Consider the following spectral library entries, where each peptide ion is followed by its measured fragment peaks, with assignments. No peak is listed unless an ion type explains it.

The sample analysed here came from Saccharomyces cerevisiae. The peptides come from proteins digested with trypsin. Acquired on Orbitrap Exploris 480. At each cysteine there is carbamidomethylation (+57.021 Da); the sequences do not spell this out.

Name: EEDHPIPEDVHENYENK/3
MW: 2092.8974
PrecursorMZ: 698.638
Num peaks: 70
102.055 8 a1
110.071 100 imm(H)
129.102 59 y1-H2O
130.086 15 y1-NH3
136.076 8 imm(Y)
147.113 23 y1
183.149 37 PI-CO internal
199.108 6 PE-CO internal
209.092 6 PE-H2O internal
211.145 9 PI internal
225.098 13 DH-CO internal
227.103 5 PE internal
235.119 4 HP internal
237.134 9 VH internal
241.082 5 b2-H2O
243.146 4 y2-H2O
244.129 10 y2-NH3
253.094 12 DH internal
261.156 35 y2
267.109 4 HE internal
342.130 21 PED internal
356.108 4 b3-H2O
372.188 5 y3-H2O
390.200 6 y3
407.156 6 ENY internal
441.197 4 PEDV internal
467.207 46 y7(2+)
483.183 31 a4
493.165 28 b4-H2O
511.178 34 b4
516.740 27 y8(2+)
553.264 5 y4
574.267 14 y14(3+)
578.255 7 PEDVH internal
608.227 8 b5
640.782 7 b11-H2O(2+)
649.784 10 b11(2+)
667.302 19 y5
678.297 7 y11-H2O(2+)
678.791 10 y11-NH3(2+)
687.302 90 y11(2+)
692.636 32 p-H2O(3+)
703.305 27 b6-H2O
705.297 8 b12-H2O(2+)
707.302 6 PEDVHE internal
714.309 16 b12(2+)
721.314 34 b6
743.848 4 y12(2+)
762.323 12 b13-H2O(2+)
762.814 8 b13-NH3(2+)
771.330 22 b13(2+)
778.342 6 y6-H2O
792.372 11 y13(2+)
796.350 39 y6
843.853 9 b14-H2O(2+)
852.861 11 b14(2+)
908.381 5 b15-H2O(2+)
917.391 13 b15(2+)
933.409 27 y7
947.410 6 b8
974.412 6 b16(2+)
1032.481 7 y8
1044.429 20 b9-H2O
1062.435 37 b9
1143.491 10 b10-H2O
1147.505 7 y9
1161.505 24 b10
1276.536 4 y10
1356.583 6 y11-NH3
1373.592 34 y11
Estimated confidence: 99%

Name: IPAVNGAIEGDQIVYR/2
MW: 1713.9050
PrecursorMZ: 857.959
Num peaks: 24
141.103 8 PA-CO internal
169.099 38 PA internal
175.118 11 y1
183.149 17 a2
211.146 18 b2
268.166 26 PAV internal
282.182 23 b3
338.182 9 y2
353.254 18 a4
381.250 12 b4
382.212 20 PAVN internal
437.254 13 y3
623.349 10 b7
678.393 26 y5
801.417 35 y15(2+)
850.446 36 y7
979.478 56 y8
1092.578 60 y9
1163.610 24 y10
1220.630 58 y11
1334.669 100 y12
1433.736 28 y13
1504.772 40 y14
1601.843 15 y15
Estimated confidence: 99%

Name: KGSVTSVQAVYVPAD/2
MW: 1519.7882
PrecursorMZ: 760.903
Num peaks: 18
136.076 22 imm(Y)
169.097 38 b2-NH3
171.114 2 AV internal
205.082 4 y2
302.135 100 y3
394.221 4 b8(2+)
401.206 5 y4
429.738 14 b9(2+)
479.272 5 b10(2+)
659.374 9 b7
787.430 8 b8
858.464 27 b9
929.542 5 a10
940.499 2 b10-NH3
957.539 40 b10
1120.598 38 b11
1201.649 8 b12-H2O
1219.669 36 b12
Estimated confidence: 99%

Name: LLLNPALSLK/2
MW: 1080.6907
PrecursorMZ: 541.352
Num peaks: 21
129.102 24 y1-H2O
130.087 6 y1-NH3
147.113 11 y1
169.097 8 PA internal
199.180 100 a2
227.175 71 b2
228.135 15 LN internal
282.181 5 PAL internal
283.140 8 NPA internal
314.707 10 y6(2+)
347.230 18 y3
369.214 13 PALS internal
396.224 12 LNPA internal
454.303 6 b4
460.313 11 y4
482.301 8 PALSL internal
531.351 8 y5
628.401 93 y6
742.445 47 y7
855.531 80 y8
968.615 19 y9
Estimated confidence: 99%